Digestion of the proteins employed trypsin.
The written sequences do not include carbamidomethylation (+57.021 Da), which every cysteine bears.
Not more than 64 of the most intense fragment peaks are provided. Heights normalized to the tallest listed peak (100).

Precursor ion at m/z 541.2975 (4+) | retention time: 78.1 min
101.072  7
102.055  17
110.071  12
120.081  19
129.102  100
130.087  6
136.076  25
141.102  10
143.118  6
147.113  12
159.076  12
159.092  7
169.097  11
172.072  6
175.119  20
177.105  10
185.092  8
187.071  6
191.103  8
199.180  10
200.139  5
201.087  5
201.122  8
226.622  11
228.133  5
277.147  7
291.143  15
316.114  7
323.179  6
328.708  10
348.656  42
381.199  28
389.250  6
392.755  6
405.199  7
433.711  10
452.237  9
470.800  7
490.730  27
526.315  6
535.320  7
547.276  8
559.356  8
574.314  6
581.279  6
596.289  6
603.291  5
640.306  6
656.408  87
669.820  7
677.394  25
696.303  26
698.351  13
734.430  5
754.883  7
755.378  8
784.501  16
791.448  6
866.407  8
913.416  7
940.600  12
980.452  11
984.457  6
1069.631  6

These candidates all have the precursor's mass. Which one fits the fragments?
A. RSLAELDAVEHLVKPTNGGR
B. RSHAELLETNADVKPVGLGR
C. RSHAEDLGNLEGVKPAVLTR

RSHAEDLGNLEGVKPAVLTR, labeled C. A count of matched b and y ions gives 1 for A, 8 for B and 28 for C.

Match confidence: high
Ions assigned: 175.119: y1 | 389.250: y3 | 559.356: y5 | 656.408: y6 | 328.708: y6(2+) | 784.501: y7 | 392.755: y7(2+) | 940.600: y9 | 470.800: y9(2+) | 1069.631: y10 | 535.320: y10(2+) | 677.394: y13(2+) | 791.448: y15(2+) | 381.199: b3 | 191.103: b3(2+) | 452.237: b4 | 226.622: b4(2+) | 581.279: b5 | 291.143: b5(2+) | 696.303: b6 | 348.656: b6(2+) | 405.199: b7(2+) | 866.407: b8 | 433.711: b8(2+) | 980.452: b9 | 490.730: b9(2+) | 547.276: b10(2+) | 640.306: b12(2+) | 526.315: y10-18(2+) | 141.102: internal PA-28 | 159.076: internal EG-28 | 169.097: internal PA | 172.072: internal GN | 187.071: internal EG | 200.139: internal NL-28 | 201.087: internal AE | 228.133: internal NL | 316.114: internal AED | 102.055: E immonium | 110.071: H immonium